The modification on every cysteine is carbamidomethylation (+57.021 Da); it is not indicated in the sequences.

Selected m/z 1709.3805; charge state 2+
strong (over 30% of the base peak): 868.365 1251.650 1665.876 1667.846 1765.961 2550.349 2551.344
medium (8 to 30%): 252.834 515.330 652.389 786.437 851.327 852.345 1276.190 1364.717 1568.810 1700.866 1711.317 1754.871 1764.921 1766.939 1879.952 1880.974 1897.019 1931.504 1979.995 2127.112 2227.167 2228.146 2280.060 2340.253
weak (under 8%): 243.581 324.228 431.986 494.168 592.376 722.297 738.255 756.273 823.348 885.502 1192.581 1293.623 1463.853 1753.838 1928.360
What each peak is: 324.228 -> int IPI, 494.168 -> b4, 515.330 -> y5, 652.389 -> y6, 738.255 -> b6-NH3, 851.327 -> b7-NH3, 868.365 -> b7, 1251.650 -> y12, 1364.717 -> y13, 1568.810 -> y15, 1665.876 -> y16, 1700.866 -> parent-NH3++, 1764.921 -> y17, 1879.952 -> y18, 2227.167 -> y21, 2340.253 -> y22, 2550.349 -> y24, 2551.344 -> y24 isotope
Best candidate: FCDAFNIPIITFVDVPGFLPGTSQEHGGIIR, probable
PTMs: only the fixed ones
Chemical formula: C158H237N39O44S
Calculated monoisotopic mass: 3416.7227 Da
Mass error: +6.9 ppm
Share of listed intensity explained: 56%
Backbone bonds with an ion: 12 of 30
Source protein: Propionyl-CoA carboxylase beta chain, mitochondrial (NEMVEDRAFT_v1g188859, A7SED5)
Position in protein: 388-418
Protein's organism: Nematostella vectensis
Measured neutral mass: 3416.746 Da

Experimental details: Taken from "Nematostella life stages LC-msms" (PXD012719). The sample derives from Nematostella vectensis. The digestion used trypsin. MS2 spectra: HCD, acquired on Q Exactive.